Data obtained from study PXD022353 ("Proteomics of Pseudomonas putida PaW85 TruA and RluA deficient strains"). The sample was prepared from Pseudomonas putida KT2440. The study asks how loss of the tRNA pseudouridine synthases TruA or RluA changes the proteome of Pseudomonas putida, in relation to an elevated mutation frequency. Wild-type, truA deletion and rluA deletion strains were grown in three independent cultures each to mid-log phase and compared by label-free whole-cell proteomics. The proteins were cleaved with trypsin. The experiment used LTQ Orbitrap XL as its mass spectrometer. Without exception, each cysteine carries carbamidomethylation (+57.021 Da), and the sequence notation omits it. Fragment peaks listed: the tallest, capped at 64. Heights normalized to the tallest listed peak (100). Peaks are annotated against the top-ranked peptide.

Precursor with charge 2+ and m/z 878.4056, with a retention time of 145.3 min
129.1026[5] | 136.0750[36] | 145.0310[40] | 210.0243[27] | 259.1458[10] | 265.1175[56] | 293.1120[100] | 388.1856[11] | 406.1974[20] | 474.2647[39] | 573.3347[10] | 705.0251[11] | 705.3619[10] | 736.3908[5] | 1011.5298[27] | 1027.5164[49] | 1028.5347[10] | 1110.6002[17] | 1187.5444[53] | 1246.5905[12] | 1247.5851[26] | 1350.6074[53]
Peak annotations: y1-H2O (129.1026), imm(Y) (136.0750), a2 (265.1175), b2 (293.1120), b3-H2O (388.1856), b3 (406.1974), y4 (474.2647), y5 (573.3347), y6 (736.3908), y9 (1027.5164), y10 (1187.5444), y11 (1350.6074)
Candidates, best first:
1. EYIYCGSFYVAQQK - confident, 99%
Elemental formula: C81H114N18O24S | Precursor error: -0.4 ppm | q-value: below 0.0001 | Protein: Catabolite repression control protein (PP_5292, Q88C91) | Protein positions: 142-155 | Stretches of unproven order: E1-Y2, G6-F8, A11-K14